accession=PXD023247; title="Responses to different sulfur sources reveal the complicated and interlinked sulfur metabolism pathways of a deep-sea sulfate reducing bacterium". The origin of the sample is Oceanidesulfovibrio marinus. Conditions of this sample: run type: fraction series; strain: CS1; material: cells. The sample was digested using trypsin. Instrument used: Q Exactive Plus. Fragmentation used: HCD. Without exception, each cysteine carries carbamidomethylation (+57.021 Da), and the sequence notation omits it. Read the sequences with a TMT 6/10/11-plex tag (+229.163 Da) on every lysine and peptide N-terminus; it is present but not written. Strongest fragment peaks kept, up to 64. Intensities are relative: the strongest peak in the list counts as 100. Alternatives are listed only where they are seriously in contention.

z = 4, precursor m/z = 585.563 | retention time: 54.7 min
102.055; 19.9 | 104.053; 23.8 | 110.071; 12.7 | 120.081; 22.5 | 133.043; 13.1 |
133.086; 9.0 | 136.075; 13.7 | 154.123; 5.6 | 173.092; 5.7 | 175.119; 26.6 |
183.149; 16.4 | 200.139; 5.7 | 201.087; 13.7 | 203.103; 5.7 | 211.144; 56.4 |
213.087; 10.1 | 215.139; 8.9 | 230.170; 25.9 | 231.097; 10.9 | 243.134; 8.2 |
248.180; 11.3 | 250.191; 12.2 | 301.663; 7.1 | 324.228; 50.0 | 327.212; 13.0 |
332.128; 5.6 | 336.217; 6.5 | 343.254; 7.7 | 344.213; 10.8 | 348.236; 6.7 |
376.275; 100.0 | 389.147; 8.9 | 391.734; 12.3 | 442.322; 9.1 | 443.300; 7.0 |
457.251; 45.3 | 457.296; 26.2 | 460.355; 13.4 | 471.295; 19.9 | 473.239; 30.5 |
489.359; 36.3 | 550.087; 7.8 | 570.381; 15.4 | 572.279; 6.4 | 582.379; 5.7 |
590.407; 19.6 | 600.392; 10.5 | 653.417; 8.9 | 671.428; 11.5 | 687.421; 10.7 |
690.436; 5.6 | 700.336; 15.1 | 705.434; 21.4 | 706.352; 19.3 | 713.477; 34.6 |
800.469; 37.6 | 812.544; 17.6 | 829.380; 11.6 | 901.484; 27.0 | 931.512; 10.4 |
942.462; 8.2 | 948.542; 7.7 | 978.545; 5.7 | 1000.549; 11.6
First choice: NLLTEMAETECLDTLK
ID confidence: 99%
Mods: only the fixed ones
Elemental formula: C94[13C]8H173N21[15N]2O34S2
Calculated monoisotopic mass: 2338.2166 Da
Backbone bonds with an ion: 11 of 15
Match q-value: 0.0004
Protein's organism: Oceanidesulfovibrio marinus
Peaks accounted for: y1 at 376.28, y2 at 489.36, y3 at 590.41, y4 at 705.43, y6 at 978.55, b1 at 344.21, b2 at 457.30, b3 at 570.38, b4 at 671.43, b5 at 800.47, b6 at 931.51, y4-H2O at 687.42, b4-H2O at 653.42, int(EMA) at 332.13, int(CLD) at 389.15, immonium E at 102.06, immonium M at 104.05, immonium C(cam) at 133.04, cleaved tag at 230.17